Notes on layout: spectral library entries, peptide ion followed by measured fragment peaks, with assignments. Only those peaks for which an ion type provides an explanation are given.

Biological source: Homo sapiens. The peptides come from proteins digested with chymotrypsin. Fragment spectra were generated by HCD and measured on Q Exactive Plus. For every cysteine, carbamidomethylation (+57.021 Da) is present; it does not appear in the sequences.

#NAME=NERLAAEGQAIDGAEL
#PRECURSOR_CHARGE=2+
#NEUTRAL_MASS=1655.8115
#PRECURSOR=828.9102
mz | abundance | label
132.102 | 34 | y1
201.086 | 45 | internal AE
243.134 | 100 | y2-H2O
244.092 | 67 | b2
258.109 | 25 | internal AEG
261.143 | 21 | y2
373.134 | 40 | internal DGAE
485.239 | 34 | b9(2+)
504.230 | 22 | y5
520.758 | 69 | b10(2+)
584.311 | 36 | b5
655.349 | 35 | b6
663.316 | 40 | b13(2+)
784.393 | 48 | b7
969.469 | 47 | b9
1040.514 | 78 | b10
1153.600 | 78 | b11
1268.627 | 44 | b12
1396.656 | 28 | b14
Estimated confidence: very high, 99%

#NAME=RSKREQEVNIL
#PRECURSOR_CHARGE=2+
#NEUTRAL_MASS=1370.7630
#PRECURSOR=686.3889
mz | abundance | label
101.071 | 6 | Q immonium
457.743 | 22 | b7(2+)
507.278 | 9 | b8(2+)
528.336 | 6 | b4
555.785 | 26 | b9-NH3(2+)
564.300 | 31 | b9(2+)
612.330 | 14 | b10-NH3(2+)
620.842 | 22 | b10(2+)
677.385 | 26 | precursor-H2O(2+)
677.876 | 100 | precursor-NH3(2+)
1215.676 | 6 | y10
Estimated confidence: very high, 99%

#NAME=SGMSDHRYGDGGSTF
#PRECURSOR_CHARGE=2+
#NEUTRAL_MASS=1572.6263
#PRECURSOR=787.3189
mz | abundance | label
104.053 | 100 | M immonium
110.071 | 19 | H immonium
120.081 | 43 | F immonium
166.086 | 62 | y1
189.086 | 23 | internal ST
267.133 | 87 | y2
276.100 | 31 | b3
548.743 | 21 | y10(2+)
553.719 | 55 | b10(2+)
582.229 | 24 | b11(2+)
610.740 | 70 | b12(2+)
615.218 | 23 | b6
640.257 | 31 | y7
645.251 | 70 | b13-H2O(2+)
649.773 | 23 | y12(2+)
654.256 | 85 | b13(2+)
695.774 | 75 | b14-H2O(2+)
704.779 | 51 | b14(2+)
771.317 | 44 | b7
778.313 | 56 | precursor-H2O(2+)
959.418 | 44 | y9
1096.478 | 61 | y10
1106.429 | 48 | b10
1211.507 | 21 | y11
1220.474 | 22 | b12
1298.541 | 28 | y12
Estimated confidence: very high, 99%

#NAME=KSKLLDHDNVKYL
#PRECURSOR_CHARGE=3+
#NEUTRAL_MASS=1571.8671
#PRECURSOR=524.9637
mz | abundance | label
110.071 | 6 | H immonium
132.102 | 16 | y1
136.076 | 100 | Y immonium
216.134 | 10 | b2
295.165 | 32 | y2
423.260 | 7 | y3
444.732 | 6 | y7(2+)
469.260 | 6 | b8(2+)
517.767 | 6 | b9-NH3(2+)
518.959 | 6 | precursor-H2O(3+)
519.288 | 18 | precursor-NH3(3+)
567.302 | 9 | b10-NH3(2+)
575.814 | 22 | b10(2+)
631.350 | 7 | b11-NH3(2+)
639.861 | 8 | b11(2+)
640.363 | 10 | b11(2+) iso1
722.899 | 6 | y12(2+)
1150.621 | 9 | b10
Estimated confidence: very high, 99%